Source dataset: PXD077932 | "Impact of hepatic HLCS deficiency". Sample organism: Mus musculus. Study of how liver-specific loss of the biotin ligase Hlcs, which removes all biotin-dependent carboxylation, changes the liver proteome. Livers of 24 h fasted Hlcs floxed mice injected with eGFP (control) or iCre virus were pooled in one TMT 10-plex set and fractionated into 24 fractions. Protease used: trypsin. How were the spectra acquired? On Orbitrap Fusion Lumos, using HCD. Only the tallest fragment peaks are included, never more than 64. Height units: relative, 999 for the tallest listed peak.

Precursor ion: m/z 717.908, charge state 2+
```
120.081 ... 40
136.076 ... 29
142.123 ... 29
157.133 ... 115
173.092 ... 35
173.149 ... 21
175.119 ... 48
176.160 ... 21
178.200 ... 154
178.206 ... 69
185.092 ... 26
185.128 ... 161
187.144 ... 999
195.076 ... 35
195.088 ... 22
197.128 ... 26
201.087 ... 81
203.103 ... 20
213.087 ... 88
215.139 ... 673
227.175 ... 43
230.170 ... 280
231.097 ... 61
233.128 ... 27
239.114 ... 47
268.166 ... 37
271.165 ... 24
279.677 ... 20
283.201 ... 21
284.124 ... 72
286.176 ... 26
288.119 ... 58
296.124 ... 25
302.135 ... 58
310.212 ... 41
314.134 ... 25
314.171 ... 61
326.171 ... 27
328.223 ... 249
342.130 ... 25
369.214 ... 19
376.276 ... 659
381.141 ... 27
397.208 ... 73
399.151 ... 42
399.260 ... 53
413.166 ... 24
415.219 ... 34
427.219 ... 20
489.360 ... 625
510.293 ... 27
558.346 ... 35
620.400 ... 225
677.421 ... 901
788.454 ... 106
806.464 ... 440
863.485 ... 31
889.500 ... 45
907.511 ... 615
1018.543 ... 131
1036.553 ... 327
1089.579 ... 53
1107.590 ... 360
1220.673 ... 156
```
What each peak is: y1 +K[TMT6plex] (376.276), y2 +L (489.360), y3 +M (620.400), y4 +G (677.421), y5 +E (806.464), y6 +T (907.511), y7 +E (1036.553), y8 +A (1107.590), y9 +L (1220.673), b2 +TI (215.139), b3 +L (328.223), b4 +A (399.260), y5-H2O (788.454), y6-H2O (889.500), y7-H2O (1018.543), y8-H2O (1089.579), b2-H2O (197.128), b3-H2O (310.212), b5-H2O (510.293), a2 (187.144), internal-LA-CO (157.133), internal-AE-CO (173.092), internal-LA (185.128), internal-AE (201.087), internal-ET-CO (203.103), internal-ET-H2O (213.087), internal-IL (227.175), internal-ET (231.097), internal-AET-H2O (284.124), internal-TEG (288.119), internal-AET (302.135), internal-LAE (314.171), internal-LAET (415.219), intact tag (230.170)
Candidate: TILAETEGMLK[TMT6plex]
Confidence: confident, 99%
Calculated monoisotopic mass: 1433.8003 Da
Explained intensity: 88%
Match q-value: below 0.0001
Neutral mass: 1433.801 Da